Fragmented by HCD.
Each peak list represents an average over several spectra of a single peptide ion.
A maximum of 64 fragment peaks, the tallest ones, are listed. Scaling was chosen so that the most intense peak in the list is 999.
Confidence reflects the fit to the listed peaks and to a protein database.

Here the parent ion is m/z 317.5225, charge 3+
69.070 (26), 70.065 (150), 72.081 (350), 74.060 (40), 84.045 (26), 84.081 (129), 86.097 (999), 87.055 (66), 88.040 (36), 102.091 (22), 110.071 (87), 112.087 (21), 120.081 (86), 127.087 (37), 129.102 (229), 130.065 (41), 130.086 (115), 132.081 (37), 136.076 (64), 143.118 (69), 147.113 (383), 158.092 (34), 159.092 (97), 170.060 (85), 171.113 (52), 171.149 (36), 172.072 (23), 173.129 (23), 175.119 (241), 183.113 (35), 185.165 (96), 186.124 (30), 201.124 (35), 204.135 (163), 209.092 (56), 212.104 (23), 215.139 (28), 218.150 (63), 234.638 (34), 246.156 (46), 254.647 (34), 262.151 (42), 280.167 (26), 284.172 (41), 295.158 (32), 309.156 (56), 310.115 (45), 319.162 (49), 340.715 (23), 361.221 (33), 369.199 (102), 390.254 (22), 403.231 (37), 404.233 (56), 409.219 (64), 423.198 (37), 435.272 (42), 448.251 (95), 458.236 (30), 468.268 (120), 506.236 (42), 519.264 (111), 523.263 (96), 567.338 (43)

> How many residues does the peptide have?
9 amino acid residues.

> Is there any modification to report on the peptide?
The answer is no.

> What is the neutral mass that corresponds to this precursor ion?
949.546 Da, the result of (m/z minus 1.00728) times 3.

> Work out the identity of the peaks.
72.081 imm(V), 86.097 imm(L/I), 87.055 a1, 110.071 imm(H), 112.087 imm(R-NH3), 158.092 y1-NH3, 172.072 b2, 175.119 y1, 234.638 y4^2+, 284.172 y5^2+, 340.715 y6^2+, 369.199 y3, 468.268 y4, 567.338 y5

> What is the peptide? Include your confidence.
  NGVIVVGHR [secure]

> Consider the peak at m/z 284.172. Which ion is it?
The m/z 284.172 peak is y5^2+, meaning the last 5 residues (VVGHR), charge 2+.

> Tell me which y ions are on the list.
y1, y3, y4, y5 and y6.

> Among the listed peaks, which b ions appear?
b2.

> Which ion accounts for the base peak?
At m/z 86.097: imm(L/I), corresponding to the immonium ion of leucine or isoleucine.